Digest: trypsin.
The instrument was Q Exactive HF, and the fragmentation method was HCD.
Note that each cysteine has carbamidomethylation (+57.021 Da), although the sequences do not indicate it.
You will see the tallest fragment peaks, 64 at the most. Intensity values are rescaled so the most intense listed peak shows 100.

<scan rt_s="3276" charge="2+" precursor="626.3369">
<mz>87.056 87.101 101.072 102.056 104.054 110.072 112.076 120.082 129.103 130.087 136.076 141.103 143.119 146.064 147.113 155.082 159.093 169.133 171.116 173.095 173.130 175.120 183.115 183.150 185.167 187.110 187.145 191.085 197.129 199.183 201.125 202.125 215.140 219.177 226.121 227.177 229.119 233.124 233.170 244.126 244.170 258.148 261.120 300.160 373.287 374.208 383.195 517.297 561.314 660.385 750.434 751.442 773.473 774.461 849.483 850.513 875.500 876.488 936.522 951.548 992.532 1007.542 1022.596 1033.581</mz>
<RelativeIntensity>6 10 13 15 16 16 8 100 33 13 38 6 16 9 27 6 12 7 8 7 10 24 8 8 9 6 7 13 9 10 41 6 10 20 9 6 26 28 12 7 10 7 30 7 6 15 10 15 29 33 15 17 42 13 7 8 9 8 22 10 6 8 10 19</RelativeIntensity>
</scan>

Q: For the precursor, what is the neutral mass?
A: 1250.659 Da. Working: subtract the proton mass 1.00728 from the m/z, then multiply by 2.

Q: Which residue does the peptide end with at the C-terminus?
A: Arginine, symbol R.

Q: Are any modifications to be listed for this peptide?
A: The answer is no.

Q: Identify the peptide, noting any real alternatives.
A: MSPYLVSLWR, probability 0.99

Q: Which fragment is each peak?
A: 104.054 -> imm M, 136.076 -> imm Y, 159.093 -> imm W, 175.120 -> y1, 191.085 -> a2, 374.208 -> internal PYL, 517.297 -> y8(2+), 561.314 -> y4, 660.385 -> y5, 773.473 -> y6, 936.522 -> y7, 1033.581 -> y8

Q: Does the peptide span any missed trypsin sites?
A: The peptide contains none.